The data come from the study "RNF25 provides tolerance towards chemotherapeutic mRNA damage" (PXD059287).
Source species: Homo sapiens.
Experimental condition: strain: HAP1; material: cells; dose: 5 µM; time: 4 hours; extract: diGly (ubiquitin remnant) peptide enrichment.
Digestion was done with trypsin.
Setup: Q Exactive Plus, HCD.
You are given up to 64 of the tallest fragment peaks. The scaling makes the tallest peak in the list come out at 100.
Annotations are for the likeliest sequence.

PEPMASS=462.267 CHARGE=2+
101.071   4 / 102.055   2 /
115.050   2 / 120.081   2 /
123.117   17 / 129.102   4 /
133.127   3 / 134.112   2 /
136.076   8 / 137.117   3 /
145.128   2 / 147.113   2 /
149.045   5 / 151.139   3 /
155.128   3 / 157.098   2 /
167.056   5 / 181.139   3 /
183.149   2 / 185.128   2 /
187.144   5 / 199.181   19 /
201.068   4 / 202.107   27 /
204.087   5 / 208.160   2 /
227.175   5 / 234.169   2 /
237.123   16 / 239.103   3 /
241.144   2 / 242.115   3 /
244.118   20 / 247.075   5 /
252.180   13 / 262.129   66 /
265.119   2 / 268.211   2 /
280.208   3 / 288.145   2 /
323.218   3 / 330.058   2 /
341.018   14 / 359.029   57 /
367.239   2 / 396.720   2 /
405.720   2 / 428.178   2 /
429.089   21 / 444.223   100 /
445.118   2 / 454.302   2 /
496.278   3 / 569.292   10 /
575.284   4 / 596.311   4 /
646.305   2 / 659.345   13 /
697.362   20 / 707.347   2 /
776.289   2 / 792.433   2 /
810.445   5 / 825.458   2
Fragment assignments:
- 137.117: y1-H2O
- 155.128: y1
- 199.181: a2
- 227.175: b2
- 234.169: y2-H2O
- 252.180: y2
- 323.218: y3
- 396.720: y8-H2O^2
- 596.311: y6
- 697.362: y7
- 792.433: y8-H2O
- 810.445: y8
Top hit: ILTGTDAPK(+8.01), probable, 90%
Modifications: a heavy SILAC label on K9
Formula: C34[13C]6H70N8[15N]2O14
Cleavages seen: 6 of 8
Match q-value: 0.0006
Taxon: Homo sapiens
Stretches of unproven order: G4-D6